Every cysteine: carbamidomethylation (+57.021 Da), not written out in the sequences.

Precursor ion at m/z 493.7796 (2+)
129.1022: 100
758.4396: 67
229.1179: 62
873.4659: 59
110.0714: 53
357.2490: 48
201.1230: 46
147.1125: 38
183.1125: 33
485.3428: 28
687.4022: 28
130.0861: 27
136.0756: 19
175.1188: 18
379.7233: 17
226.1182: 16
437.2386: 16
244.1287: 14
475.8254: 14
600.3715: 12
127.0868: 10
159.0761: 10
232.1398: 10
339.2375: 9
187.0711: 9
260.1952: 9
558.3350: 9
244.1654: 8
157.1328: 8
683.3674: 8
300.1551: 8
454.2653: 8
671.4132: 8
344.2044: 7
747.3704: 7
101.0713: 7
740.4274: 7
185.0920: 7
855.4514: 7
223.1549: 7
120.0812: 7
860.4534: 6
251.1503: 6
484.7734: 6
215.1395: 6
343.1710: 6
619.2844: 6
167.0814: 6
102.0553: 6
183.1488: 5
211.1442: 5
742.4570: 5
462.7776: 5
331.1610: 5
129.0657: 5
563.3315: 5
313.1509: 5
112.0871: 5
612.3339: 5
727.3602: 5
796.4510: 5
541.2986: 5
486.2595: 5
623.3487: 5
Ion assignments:
- 129.1022: y_1-H2O
- 758.4396: y_7
- 229.1179: b_2
- 873.4659: y_8
- 357.2490: y_3
- 201.1230: a_2
- 147.1125: y_1
- 485.3428: y_4
- 687.4022: y_6
- 130.0861: y_1-NH3
- 379.7233: y_7 2+
- 437.2386: y_8 2+
- 244.1287: internal DK
- 600.3715: y_5
- 159.0761: internal AS
- 339.2375: y_3-H2O
- 187.0711: internal DA
- 260.1952: y_2
- 300.1551: b_3
- 454.2653: internal DKPL
- 344.2044: y_6 2+
- 740.4274: y_7-H2O
- 855.4514: y_8-H2O
- 484.7734: p-H2O 2+
- 183.1488: internal PL-CO
- 211.1442: internal PL
- 331.1610: internal SDK
- 313.1509: internal SDK-H2O
- 727.3602: b_7
Likeliest peptide: LDASDKPLK (0.99)
Mods: none
Monoisotopic mass: 985.5444 Da
Bonds covered: 8 of 8
Protein's organism: Homo sapiens
Precursor neutral mass: 985.545 Da
Stretches of unproven order: none

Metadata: The material is from Homo sapiens. Proteolysis was carried out with trypsin. Method used for fragmentation: HCD.